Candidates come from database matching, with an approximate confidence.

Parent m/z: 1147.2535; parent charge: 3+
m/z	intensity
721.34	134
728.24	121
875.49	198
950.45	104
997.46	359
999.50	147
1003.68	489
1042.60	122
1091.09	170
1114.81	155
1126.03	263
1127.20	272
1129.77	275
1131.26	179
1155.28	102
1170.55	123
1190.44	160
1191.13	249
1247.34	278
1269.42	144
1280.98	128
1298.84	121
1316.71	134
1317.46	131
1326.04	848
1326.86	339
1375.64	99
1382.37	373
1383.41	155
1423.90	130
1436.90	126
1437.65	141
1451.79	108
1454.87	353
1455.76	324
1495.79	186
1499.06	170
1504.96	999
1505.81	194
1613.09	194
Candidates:
  TNDTPM[+15.9949]IGTLAGANSLLN[+0.9840]ALPEEVIQHTFNLK: 0.35
  TNDTPM[+15.9949]IGTLAGAN[+0.9840]SLLNALPEEVIQHTFNLK: 0.25
  TNDTPM[+15.9949]IGTLAGANSLLNALPEEVIQHTFN[+0.9840]LK: 0.15
  TNDTPM[+15.9949]IGTLAGANSLLNALPEEVIQ[+0.9840]HTFNLK: 0.10
  other: 0.15
Observed mass: 3438.739 Da
Peak annotations, assuming the first: y28^3+ = 1003.68 | y19^2+ = 1091.09 | y21^2+ = 1155.28 | b12-H2O = 1170.55 | y22^2+ = 1191.13 | y23^2+ = 1247.34 | y25^2+ = 1326.04 | y12-NH3 = 1437.65 | y12 = 1454.87 | y12 iso1 = 1455.76 | y28^2+ = 1504.96 | y30^2+ = 1613.09

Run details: Protein digestion was performed with trypsin. Fragmentation: CID; instrument: LTQ Orbitrap Velos. Low-resolution MS/MS; allow 0.5 m/z on fragment masses.